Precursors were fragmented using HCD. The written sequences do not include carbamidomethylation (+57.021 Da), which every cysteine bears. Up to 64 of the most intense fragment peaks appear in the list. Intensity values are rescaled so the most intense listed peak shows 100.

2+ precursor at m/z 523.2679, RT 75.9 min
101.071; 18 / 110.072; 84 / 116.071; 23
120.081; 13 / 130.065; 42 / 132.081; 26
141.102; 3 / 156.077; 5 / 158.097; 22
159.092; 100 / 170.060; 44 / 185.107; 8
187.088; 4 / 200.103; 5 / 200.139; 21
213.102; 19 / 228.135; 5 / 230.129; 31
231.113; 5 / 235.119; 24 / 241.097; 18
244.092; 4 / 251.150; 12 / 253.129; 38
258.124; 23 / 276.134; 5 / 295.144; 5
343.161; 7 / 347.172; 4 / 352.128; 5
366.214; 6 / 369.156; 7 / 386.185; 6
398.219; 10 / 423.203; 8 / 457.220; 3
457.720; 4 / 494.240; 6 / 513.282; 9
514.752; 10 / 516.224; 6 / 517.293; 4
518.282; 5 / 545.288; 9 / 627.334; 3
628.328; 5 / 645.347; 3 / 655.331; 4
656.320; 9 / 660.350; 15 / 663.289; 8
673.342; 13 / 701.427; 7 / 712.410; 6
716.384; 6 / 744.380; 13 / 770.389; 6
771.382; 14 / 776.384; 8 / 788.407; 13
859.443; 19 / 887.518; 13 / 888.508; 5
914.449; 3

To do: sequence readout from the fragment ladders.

With m/z 523.2679 and charge 2+, the precursor has a neutral mass of 1044.521 Da.

Stepping through the y ions from the C-terminus, beginning from water plus a proton (19.018):
y1 116.071: +97.053 = P
y2 253.129: +137.058 = H
y3 366.214: +113.085 = L/I
y4 513.282: +147.068 = F
y5 660.350: +147.068 = F
y6 788.407: +128.057 = Q
y7 859.443: +71.036 = A
Difference between MH+ and the last y ion: 186.09 = W

For the b series, read from the N-terminus and start from a proton (1.007):
b2 258.124: +257.117 = a gap (could be A + W, or E + Q, in either order)
b3 386.185: +128.061 = Q

So the match is WAQFFIHP, and its mass works out to 1044.518 Da. The steps do not tell L from I, so the letters chosen there are not shown by the ladders.

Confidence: 99%
Annotated peaks: 101.07 -> imm. Q; 110.07 -> imm. H; 116.07 -> y1; 120.08 -> imm. F; 159.09 -> imm. W; 200.10 -> int. AQ; 230.13 -> a2; 235.12 -> y2-H2O; 251.15 -> int. IH; 253.13 -> y2; 258.12 -> b2; 276.13 -> int. QF; 295.14 -> int. FF; 347.17 -> int. AQF; 366.21 -> y3; 369.16 -> b3-NH3; 386.19 -> b3; 398.22 -> int. FIH; 423.20 -> int. QFF; 457.22 -> b7-NH3 2+; 494.24 -> int. AQFF; 513.28 -> y4; 514.75 -> p-NH3 2+; 516.22 -> b4-NH3; 545.29 -> int. FFIH; 660.35 -> y5; 663.29 -> b5-NH3; 771.38 -> y6-NH3; 776.38 -> b6-NH3; 788.41 -> y6; 859.44 -> y7